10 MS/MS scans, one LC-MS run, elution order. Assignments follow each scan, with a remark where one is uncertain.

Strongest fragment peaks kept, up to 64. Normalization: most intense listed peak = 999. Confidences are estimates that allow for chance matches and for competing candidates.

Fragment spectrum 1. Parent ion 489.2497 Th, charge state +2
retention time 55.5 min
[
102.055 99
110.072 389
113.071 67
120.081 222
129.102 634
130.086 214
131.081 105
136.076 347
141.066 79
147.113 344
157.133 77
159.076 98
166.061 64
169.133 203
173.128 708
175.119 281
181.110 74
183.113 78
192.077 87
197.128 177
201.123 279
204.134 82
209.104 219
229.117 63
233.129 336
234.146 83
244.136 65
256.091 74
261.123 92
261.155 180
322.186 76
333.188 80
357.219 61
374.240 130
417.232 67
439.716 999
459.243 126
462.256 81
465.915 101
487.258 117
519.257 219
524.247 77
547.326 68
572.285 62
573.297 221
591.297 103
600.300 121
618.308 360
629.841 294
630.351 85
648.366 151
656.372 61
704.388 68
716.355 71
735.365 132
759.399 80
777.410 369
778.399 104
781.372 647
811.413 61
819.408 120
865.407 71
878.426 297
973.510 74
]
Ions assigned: 147.11 [y1], 204.13 [y2], 261.16 [y3], 374.24 [y4], 618.31 [y6], 781.37 [y7], 878.43 [y8], 439.72 [y8^2], 197.13 [b2], 129.10 [y1-H2O], 130.09 [y1-NH3], 600.30 [y6-H2O], 169.13 [a2], 102.06 [Imm-E], 136.08 [Imm-Y]
Rank 1: VPYS(fo)ELGGK
Match probability: 0.90
Mods: formylation on S4 | Formula: C44H68N10O15 | Monoisotopic mass: 976.4866 Da | Mass error: -1.8 ppm | Protein match: Synaptotagmin-1 (Syt1, P46096) | Protein's organism: Mus musculus

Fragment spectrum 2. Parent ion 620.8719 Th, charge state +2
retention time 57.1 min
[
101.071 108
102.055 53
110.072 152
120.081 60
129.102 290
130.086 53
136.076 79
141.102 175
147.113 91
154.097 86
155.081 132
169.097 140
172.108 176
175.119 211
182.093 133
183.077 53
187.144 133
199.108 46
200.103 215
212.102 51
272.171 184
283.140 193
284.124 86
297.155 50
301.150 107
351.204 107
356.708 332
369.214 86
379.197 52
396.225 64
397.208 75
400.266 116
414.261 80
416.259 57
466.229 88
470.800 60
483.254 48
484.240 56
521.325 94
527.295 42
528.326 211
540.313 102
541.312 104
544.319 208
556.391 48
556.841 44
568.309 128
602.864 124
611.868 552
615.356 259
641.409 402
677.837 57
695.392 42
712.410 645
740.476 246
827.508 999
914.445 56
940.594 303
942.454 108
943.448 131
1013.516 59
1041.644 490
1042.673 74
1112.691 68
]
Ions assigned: 175.12 [y1], 272.17 [y2], 400.27 [y3], 528.33 [y4], 641.41 [y5], 740.48 [y6], 827.51 [y7], 414.26 [y7^2], 940.59 [y8], 470.80 [y8^2], 1041.64 [y9], 521.33 [y9^2], 556.84 [y10^2], 200.10 [b2], 301.15 [b3], 182.09 [b2-H2O], 183.08 [b2-NH3], 283.14 [b3-H2O], 284.12 [b3-NH3], 396.23 [b4-H2O], 397.21 [b4-NH3], 483.25 [b5-H2O], 484.24 [b5-NH3], 101.07 [a1], 172.11 [a2], 611.87 [precursor-H2O^2]
Rank 1: QATISVLQKPR
Match probability: 0.99
Mods: none | Formula: C54H97N17O16 | Monoisotopic mass: 1239.7299 Da | Mass error: -0.5 ppm | Protein match: Neuroplastin (Nptn, P97300) | Protein's organism: Mus musculus | Cleavage: one end was not made by the enzyme

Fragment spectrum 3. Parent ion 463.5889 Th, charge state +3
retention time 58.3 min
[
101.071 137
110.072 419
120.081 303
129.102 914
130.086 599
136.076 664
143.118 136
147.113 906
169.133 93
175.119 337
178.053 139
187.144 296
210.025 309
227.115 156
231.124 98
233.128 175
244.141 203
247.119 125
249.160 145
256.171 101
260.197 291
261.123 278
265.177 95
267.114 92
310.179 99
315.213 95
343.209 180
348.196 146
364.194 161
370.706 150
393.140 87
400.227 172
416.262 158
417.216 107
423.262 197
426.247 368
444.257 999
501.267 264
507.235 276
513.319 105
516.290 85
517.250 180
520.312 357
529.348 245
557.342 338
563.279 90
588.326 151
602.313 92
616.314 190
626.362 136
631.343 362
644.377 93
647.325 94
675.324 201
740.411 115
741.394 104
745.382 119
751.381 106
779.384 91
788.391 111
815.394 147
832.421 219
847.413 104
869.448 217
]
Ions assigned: 147.11 [y1], 260.20 [y2], 423.26 [y3], 520.31 [y4], 745.38 [y6], 832.42 [y7], 244.14 [b2], 343.21 [b3], 444.26 [b4], 557.34 [b5], 644.38 [b6], 741.39 [b7], 869.45 [b8], 129.10 [y1-H2O], 130.09 [y1-NH3], 631.34 [y5-NH3], 815.39 [y7-NH3], 227.12 [b2-NH3], 426.25 [b4-H2O], 626.36 [b6-H2O], 315.21 [a3], 416.26 [a4], 529.35 [a5], 233.13 [int(PY-CO)], 261.12 [int(PY)], 101.07 [Imm-Q], 136.08 [Imm-Y]
Rank 1: SRVTLSN(-nh3)QPYIK
Match probability: 0.70
Close rivals: another sequence or form (prob. 0.30)

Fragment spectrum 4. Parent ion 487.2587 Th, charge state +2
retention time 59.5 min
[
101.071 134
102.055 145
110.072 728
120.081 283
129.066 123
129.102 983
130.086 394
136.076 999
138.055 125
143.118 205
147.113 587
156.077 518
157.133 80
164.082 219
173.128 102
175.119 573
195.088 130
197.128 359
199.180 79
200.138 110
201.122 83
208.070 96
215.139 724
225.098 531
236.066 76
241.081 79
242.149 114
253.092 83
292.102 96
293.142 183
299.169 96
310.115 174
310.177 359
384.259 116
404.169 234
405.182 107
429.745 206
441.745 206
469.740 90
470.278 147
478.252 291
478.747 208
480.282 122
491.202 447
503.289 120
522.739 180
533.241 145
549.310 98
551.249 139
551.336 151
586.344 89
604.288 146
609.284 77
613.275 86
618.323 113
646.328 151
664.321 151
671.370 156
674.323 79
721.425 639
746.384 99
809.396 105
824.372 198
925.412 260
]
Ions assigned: 147.11 [y1], 310.18 [y2], 480.28 [y4], 721.43 [y7], 429.75 [y8^2], 253.09 [b2], 310.12 [b3], 129.10 [y1-H2O], 130.09 [y1-NH3], 236.07 [b2-NH3], 292.10 [b3-H2O], 646.33 [b7-H2O], 809.40 [b8-H2O], 225.10 [a2], 478.25 [precursor-H2O^2], 478.75 [precursor-NH3^2], 101.07 [int(AG-CO)], 129.07 [int(AG)], 195.09 [int(HG)], 242.15 [int(GIA)], 299.17 [int(GIAG)], 110.07 [Imm-H], 136.08 [Imm-Y]
Rank 1: N(deam)HGIAGLYK
Match probability: 0.99
Mods: deamidation on N1 | Formula: C44H68N12O13 | Monoisotopic mass: 972.5029 Da | Mass error: -0.0 ppm | Protein match: Mitochondrial glutamate carrier 1 (Slc25a22, Q9D6M3) | Protein's organism: Mus musculus

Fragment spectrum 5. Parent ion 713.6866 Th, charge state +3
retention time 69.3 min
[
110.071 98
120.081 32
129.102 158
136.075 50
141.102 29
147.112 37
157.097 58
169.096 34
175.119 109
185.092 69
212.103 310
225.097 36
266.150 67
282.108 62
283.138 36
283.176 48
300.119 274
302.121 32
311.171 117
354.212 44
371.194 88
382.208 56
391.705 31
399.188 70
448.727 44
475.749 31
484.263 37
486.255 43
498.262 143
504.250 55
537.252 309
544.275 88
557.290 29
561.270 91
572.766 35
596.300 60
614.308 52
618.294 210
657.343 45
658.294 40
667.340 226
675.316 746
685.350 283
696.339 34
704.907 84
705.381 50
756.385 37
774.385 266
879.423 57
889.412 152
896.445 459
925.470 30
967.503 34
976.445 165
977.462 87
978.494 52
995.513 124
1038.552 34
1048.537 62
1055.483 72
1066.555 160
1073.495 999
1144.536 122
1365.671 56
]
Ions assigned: 175.12 [y1], 504.25 [y5], 561.27 [y6], 618.29 [y7], 675.32 [y8], 774.39 [y9], 889.41 [y10], 976.45 [y11], 1073.50 [y12], 537.25 [y12^2], 1144.54 [y13], 572.77 [y13^2], 486.26 [b4], 614.31 [b6], 685.35 [b7], 391.71 [b8^2], 896.45 [b9], 448.73 [b9^2], 995.51 [b10], 498.26 [b10^2], 1066.56 [b11], 1365.67 [b14], 658.29 [y8-NH3], 1055.48 [y12-H2O], 596.30 [b6-H2O], 667.34 [b7-H2O], 879.42 [b9-NH3], 978.49 [b10-NH3], 1048.54 [b11-H2O], 1038.55 [a11], 129.10 [int(VG-CO)], 141.10 [int(AP-CO)], 157.10 [int(VG)], 169.10 [int(AP)], 185.09 [int(PS)], 212.10 [int(PN)], 282.11 [int(PSD-H2O)], 283.14 [int(APN)], 300.12 [int(PSD)], 311.17 [int(PNV)], 382.21 [int(APNV)], 399.19 [int(PSDV)]
Rank 1: (fo)-IKTDGAAPNVAPSDVGGGGGTNR
Match probability: 0.85
Close rivals: another sequence or form (prob. 0.15)
Mods: formylation on the N-terminus | Formula: C87H143N29O34 | Monoisotopic mass: 2138.0352 Da | Mass error: +1.3 ppm | Protein match: Contactin-1 (Cntn1, P12960) | Protein's organism: Mus musculus

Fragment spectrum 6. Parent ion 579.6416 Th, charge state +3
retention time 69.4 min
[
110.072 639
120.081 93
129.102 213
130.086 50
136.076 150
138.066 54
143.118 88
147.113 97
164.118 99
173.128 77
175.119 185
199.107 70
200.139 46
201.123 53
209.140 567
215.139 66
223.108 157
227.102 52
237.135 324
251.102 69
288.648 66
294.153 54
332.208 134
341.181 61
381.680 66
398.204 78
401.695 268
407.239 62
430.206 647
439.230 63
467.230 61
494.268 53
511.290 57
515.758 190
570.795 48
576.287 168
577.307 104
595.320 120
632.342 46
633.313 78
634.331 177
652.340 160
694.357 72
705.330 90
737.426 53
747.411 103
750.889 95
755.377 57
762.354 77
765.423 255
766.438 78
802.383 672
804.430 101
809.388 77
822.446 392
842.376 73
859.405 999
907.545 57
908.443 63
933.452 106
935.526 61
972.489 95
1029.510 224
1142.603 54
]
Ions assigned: 175.12 [y1], 439.23 [y3], 576.29 [y4], 288.65 [y4^2], 762.35 [y5], 381.68 [y5^2], 859.41 [y6], 430.21 [y6^2], 972.49 [y7], 1029.51 [y8], 1142.60 [y9], 694.36 [y12^2], 750.89 [y13^2], 237.14 [b2], 494.27 [b5], 595.32 [b6], 765.42 [b8], 842.38 [y6-NH3], 332.21 [b3-H2O], 577.31 [b6-H2O], 747.41 [b8-H2O], 209.14 [a2], 737.43 [a8], 173.13 [int(LS-CO)], 201.12 [int(LS)], 215.14 [int(TL)], 110.07 [Imm-H], 136.08 [Imm-Y]
Rank 1: HVLSGTLGIPE(cam)HTYR
Match probability: 0.65
Close rivals: HVLSGTLGIPEH(cam)TYR (prob. 0.05); another sequence or form (prob. 0.30)

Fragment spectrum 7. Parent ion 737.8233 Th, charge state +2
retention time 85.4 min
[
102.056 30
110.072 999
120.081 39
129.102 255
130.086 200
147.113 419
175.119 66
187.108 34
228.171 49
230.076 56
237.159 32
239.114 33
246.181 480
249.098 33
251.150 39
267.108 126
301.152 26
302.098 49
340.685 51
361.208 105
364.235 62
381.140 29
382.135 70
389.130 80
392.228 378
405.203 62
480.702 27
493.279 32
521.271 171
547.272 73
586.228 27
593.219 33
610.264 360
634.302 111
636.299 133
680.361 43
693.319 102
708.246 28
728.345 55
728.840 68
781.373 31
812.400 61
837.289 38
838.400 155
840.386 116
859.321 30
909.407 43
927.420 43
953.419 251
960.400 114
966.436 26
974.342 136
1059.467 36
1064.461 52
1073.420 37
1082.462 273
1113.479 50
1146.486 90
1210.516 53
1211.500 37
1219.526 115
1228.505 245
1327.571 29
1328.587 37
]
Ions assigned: 175.12 [y1], 680.36 [y4], 960.40 [y6], 480.70 [y6^2], 1059.47 [y7], 1146.49 [y8], 230.08 [b3], 102.06 [Imm-E]
Rank 1: GGDVSVC(triox)EWYRR
Match probability: 0.40
Close rivals: another sequence or form (prob. 0.60)

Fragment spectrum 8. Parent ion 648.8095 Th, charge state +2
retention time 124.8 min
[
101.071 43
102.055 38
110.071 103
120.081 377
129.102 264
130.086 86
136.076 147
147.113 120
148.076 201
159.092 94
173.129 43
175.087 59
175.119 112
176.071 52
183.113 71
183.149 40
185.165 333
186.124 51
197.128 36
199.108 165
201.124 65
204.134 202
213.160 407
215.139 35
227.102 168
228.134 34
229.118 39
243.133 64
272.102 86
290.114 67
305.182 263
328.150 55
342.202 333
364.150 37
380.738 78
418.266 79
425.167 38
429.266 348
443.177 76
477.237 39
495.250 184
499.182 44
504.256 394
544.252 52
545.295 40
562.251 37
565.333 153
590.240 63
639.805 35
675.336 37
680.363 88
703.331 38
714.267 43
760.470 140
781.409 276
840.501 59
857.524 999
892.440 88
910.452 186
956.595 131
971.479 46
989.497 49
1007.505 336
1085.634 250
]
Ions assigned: 147.11 [y1], 204.13 [y2], 305.18 [y3], 418.27 [y4], 565.33 [y5], 680.36 [y6], 781.41 [y7], 910.45 [y8], 1007.51 [y9], 504.26 [y9^2], 176.07 [b1], 290.11 [b2], 129.10 [y1-H2O], 130.09 [y1-NH3], 186.12 [y2-H2O], 892.44 [y8-H2O], 989.50 [y9-H2O], 495.25 [y9-H2O^2], 272.10 [b2-H2O], 499.18 [b4-NH3], 714.27 [b6-H2O], 148.08 [a1], 639.81 [precursor-H2O^2], 328.15 [int(PET)], 364.15 [int(TDF)], 443.18 [int(PETD)], 477.24 [int(TDFL)], 703.33 [int(PETDFL)], 102.06 [Imm-E], 120.08 [Imm-F]
Rank 1: (fo)-FNPETDFLTGK
Match probability: 0.85
Close rivals: another sequence or form (prob. 0.15)
Mods: formylation on the N-terminus | Formula: C59H85N13O20 | Monoisotopic mass: 1295.6034 Da | Mass error: +0.8 ppm | Protein match: Aconitate hydratase, mitochondrial (Aco2, Q99KI0) | Protein's organism: Mus musculus

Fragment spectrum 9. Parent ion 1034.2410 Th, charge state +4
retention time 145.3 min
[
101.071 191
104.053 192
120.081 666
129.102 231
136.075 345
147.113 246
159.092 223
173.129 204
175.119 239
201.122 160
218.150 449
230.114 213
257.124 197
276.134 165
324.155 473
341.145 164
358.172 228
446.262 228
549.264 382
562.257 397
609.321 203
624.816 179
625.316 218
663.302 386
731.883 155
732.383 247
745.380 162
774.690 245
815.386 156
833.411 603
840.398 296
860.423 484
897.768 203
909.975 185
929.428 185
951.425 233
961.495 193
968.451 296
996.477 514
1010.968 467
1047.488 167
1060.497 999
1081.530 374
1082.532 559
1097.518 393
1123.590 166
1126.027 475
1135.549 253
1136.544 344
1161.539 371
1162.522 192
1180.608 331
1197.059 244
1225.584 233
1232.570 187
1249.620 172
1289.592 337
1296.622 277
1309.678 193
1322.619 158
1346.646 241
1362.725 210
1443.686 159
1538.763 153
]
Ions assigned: 175.12 [y1], 562.26 [y5], 663.30 [y6], 833.41 [y8], 996.48 [y9], 1097.52 [y10], 549.26 [y10^2], 1225.58 [y11], 1296.62 [y12], 1443.69 [y13], 815.39 [b14^2], 929.43 [b16^2], 1010.97 [b17^2], 1060.50 [b18^2], 1126.03 [b19^2], 1161.54 [b20^2], 774.69 [b20^3], 1197.06 [b21^2], 1232.57 [b22^2], 1289.59 [b23^2], 897.77 [b24^3], 1538.76 [y14-H2O], 230.11 [int(QT)], 257.12 [int(AAN)], 101.07 [Imm-Q], 104.05 [Imm-M], 120.08 [Imm-F], 136.08 [Imm-Y]
Rank 1: C(pyrocam)PHPLTFDVNNTLHLDYVMAAANLFAQTYGLTGSQDR
Match probability: 0.60
Close rivals: another sequence or form (prob. 0.40)

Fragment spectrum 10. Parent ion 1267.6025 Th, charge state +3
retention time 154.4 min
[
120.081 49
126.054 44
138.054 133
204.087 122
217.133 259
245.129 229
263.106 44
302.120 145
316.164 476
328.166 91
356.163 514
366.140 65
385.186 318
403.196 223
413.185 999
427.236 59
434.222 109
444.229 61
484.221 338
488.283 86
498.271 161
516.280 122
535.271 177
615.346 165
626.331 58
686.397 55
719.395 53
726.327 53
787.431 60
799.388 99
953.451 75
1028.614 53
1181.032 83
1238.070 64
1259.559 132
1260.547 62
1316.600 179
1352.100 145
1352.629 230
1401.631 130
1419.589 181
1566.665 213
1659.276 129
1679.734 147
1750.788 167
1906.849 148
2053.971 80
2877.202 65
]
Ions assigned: 434.22 [y4], 535.27 [y5], 719.40 [y7], 1259.56 [y12], 1419.59 [y13], 1566.67 [y14], 1679.73 [y15], 1750.79 [y16], 1906.85 [y18], 2053.97 [y19], 1181.03 [y21^2], 1316.60 [y24^2], 1352.10 [y25^2], 1401.63 [y26^2], 1659.28 [y31^2], 356.16 [b3], 413.19 [b4], 484.22 [b5], 799.39 [b8], 316.16 [y6-NH3^2], 328.17 [a3], 385.19 [a4], 217.13 [int(PF-CO)], 245.13 [int(PF)], 403.20 [int(PFAS)], 516.28 [int(PFASL)], 615.35 [int(PFASLV)], 120.08 [Imm-F]
Rank 1: C(pyrocam)LVGAPFASLVATGLC(cam)FFGVALFC(cam)GC(cam)GHEALTGTEK
Match probability: 0.70
Close rivals: another sequence or form (prob. 0.30)

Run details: The sample was sourced from Mus musculus. Sample details: genotype: wild type; material: forebrain; extract: integral membrane fraction (carbonate-extracted); time: adult. Cleaved with trypsin.